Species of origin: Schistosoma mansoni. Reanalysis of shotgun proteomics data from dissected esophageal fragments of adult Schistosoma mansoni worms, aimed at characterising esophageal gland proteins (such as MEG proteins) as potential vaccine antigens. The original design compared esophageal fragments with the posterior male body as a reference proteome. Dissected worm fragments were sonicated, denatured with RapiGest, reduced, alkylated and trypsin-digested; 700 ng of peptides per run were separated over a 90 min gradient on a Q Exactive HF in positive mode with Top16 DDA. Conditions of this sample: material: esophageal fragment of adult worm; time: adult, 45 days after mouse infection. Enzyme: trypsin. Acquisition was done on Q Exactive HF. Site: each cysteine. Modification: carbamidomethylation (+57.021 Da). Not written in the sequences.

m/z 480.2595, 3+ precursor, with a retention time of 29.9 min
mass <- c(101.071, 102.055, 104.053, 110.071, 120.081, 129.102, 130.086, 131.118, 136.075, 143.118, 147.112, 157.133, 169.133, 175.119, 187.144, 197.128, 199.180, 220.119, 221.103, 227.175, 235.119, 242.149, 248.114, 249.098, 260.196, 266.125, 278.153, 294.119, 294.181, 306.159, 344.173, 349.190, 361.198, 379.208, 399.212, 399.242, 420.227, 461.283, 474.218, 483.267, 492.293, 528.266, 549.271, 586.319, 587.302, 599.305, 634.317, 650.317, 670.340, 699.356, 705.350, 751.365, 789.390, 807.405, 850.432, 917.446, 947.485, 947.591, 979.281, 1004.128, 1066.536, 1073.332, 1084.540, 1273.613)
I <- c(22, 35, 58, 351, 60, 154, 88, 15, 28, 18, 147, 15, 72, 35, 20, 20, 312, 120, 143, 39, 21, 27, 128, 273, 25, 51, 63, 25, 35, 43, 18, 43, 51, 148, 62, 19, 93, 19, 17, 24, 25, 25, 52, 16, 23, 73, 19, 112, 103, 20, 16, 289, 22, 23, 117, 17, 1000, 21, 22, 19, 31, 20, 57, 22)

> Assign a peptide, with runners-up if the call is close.
IIQHPVTTEAAMK, probability 99%

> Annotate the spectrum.
147.11 [y1] | 278.15 [y2] | 349.19 [y3] | 420.23 [y4] | 549.27 [y5] | 650.32 [y6] | 751.37 [y7] | 850.43 [y8] | 947.49 [y9] | 1084.54 [y10] | 227.18 [b2] | 492.29 [b4] | 129.10 [y1-H2O] | 130.09 [y1-NH3] | 1066.54 [y10-H2O] | 199.18 [a2] | 169.13 [PV-CO internal] | 197.13 [PV internal] | 235.12 [HP internal] | 242.15 [IQ internal] | 266.13 [QH internal] | 379.21 [IQH internal] | 528.27 [PVTTE internal] | 599.31 [PVTTEA internal] | 101.07 [immonium Q] | 102.06 [immonium E] | 104.05 [immonium M] | 110.07 [immonium H]

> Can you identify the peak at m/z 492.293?
It is b4 at m/z 492.293: the first 4 residues (IIQH), charge 1+.

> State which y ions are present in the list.
y1, y2, y3, y4, y5, y6, y7, y8, y9 and y10.